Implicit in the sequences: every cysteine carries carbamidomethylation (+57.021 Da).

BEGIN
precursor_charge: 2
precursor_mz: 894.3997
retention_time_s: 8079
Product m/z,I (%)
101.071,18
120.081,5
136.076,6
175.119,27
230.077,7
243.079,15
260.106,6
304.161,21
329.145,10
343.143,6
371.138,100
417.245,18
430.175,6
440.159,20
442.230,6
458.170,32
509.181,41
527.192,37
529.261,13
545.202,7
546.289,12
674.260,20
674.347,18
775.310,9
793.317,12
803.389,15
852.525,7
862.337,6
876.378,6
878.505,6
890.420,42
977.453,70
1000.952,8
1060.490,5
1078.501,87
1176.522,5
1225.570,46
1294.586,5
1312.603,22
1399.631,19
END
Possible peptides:
* QMQSSFTSSEQELER selected as M+1: probable
Mods: none | Molecular formula: C72H115N21O30S | Share of listed intensity explained: 75% | Taxon: Homo sapiens | Order taken from the database: Q1-M2
Peak annotations:
y1 +R	175.12
y2 +E	304.16
y3 +L	417.25
y4 +E	546.29
y5 +Q	674.35
y6 +E	803.39
y7 +S	890.42
y8 +S	977.45
y9 +T	1078.50
y10 +F	1225.57
y11 +S	1312.60
y12 +S	1399.63
b2 +QM	260.11
y4-NH3	529.26
y9-H2O	1060.49
y11-H2O	1294.59
b2-NH3	243.08
b3-NH3	371.14
b4-NH3	458.17
b5-NH3	545.20
b7-NH3	793.32
a1	101.07
immonium F	120.08

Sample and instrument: Organism: Homo sapiens. Conditions of this sample: material: cells; strain: 143B.TK- and its rho0 derivative (mixed); method: SILAC labelling, Q Exactive; silac mix: rho0 cells versus parental 143B.TK- cells. The sample was digested using trypsin. Fragmentation by HCD.